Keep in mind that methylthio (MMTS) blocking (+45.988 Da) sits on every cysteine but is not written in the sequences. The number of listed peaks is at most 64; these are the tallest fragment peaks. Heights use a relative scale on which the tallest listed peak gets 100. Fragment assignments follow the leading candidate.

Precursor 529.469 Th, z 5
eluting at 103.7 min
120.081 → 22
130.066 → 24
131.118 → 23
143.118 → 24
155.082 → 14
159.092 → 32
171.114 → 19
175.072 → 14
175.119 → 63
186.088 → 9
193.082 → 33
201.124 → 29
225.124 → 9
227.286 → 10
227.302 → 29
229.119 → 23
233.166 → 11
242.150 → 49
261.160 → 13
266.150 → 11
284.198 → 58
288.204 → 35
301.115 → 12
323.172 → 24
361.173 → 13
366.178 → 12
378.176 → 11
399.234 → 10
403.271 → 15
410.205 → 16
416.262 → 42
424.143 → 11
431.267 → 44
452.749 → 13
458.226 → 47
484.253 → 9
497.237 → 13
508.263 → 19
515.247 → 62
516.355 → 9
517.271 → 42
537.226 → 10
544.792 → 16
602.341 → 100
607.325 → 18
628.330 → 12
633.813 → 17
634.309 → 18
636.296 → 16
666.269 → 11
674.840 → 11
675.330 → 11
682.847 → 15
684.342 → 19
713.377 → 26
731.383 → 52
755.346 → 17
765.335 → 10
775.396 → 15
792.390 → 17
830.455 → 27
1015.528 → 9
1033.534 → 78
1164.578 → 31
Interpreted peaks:
* 175.119 = y1 +R
* 288.204 = y2 +I
* 416.262 = y3 +Q
* 602.341 = y4 +W
* 755.346 = y5 +E[Cation:Al]
* 378.176 = y5^2+
* 484.253 = y7^2+ +LV
* 634.309 = y10^2+ +GQD
* 242.150 = b2 +LQ
* 607.325 = b5 +VEH
* 452.749 = b8^2+ +PVT
* 1033.534 = b9 +E
* 517.271 = b9^2+
* 1164.578 = b10 +M
* 399.234 = y3-NH3
* 674.840 = y11-H2O^2+
* 675.330 = y11-NH3^2+
* 731.383 = y12-H2O^2+
* 225.124 = b2-NH3
* 1015.528 = b9-H2O
* 508.263 = b9-H2O^2+
* 186.088 = int(GQ)
* 201.124 = int(VT)
* 229.119 = int(VE)
* 301.115 = int(GQD)
* 366.178 = int(VEH)
* 159.092 = W immonium
First choice: LQVEHPVTEMIVGQDLVEWQIR, carrying an aluminium ion in place of three protons (+23.958 Da) at an undetermined site
ID confidence: 90%

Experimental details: Organism: Arabidopsis thaliana. Experimental condition: strain: Col-0; material: seedlings, 7-day-old; extract: streptavidin pull-down of biotinylated proteins, on-bead trypsin digest. Protease used: trypsin. The mass spectrometer used was Orbitrap Exploris 480, with HCD as the fragmentation method.